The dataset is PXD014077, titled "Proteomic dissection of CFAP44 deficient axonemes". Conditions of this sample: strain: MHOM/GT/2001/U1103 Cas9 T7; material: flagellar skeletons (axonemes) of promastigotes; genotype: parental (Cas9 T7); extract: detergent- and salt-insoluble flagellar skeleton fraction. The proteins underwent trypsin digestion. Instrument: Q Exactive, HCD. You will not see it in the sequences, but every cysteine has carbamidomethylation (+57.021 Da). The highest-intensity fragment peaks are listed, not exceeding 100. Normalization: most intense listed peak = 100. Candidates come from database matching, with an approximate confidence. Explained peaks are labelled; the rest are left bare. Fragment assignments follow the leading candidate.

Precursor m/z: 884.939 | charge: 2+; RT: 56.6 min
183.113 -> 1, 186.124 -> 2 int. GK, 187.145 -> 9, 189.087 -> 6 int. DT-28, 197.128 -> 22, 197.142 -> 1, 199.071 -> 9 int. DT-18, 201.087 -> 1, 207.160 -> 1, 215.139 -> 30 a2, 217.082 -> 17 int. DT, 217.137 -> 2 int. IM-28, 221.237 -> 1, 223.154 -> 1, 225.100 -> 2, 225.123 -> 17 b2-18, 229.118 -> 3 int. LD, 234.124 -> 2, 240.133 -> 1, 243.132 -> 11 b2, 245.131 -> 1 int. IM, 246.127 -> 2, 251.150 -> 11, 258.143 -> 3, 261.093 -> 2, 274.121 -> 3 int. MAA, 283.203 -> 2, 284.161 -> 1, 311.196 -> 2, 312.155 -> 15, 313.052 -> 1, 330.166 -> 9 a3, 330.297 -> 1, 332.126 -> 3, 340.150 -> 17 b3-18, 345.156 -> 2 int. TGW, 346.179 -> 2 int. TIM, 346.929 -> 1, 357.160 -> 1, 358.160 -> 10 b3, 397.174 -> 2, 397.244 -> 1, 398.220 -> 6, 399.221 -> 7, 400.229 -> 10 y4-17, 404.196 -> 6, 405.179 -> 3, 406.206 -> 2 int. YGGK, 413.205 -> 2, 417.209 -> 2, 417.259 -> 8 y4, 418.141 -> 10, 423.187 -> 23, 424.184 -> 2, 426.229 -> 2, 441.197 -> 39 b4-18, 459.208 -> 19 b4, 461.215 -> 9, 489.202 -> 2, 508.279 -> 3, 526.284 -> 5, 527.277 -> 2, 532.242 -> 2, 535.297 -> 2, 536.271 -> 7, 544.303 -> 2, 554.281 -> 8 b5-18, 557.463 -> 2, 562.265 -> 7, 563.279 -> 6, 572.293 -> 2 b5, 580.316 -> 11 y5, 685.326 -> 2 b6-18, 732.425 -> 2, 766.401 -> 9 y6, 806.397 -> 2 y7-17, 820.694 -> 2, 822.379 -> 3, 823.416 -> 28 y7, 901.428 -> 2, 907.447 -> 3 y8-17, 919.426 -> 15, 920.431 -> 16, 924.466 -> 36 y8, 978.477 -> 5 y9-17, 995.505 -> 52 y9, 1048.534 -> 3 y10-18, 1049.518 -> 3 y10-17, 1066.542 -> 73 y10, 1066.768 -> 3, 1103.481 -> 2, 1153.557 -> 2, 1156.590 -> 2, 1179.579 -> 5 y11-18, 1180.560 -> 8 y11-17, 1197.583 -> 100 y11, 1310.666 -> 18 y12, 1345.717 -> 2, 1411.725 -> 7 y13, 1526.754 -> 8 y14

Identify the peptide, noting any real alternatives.
ELDTIMAATGWYGGKR, probability 99%

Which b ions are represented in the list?
b2, b3, b4 and b5.

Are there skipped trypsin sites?
1, on the C-terminal side of K15.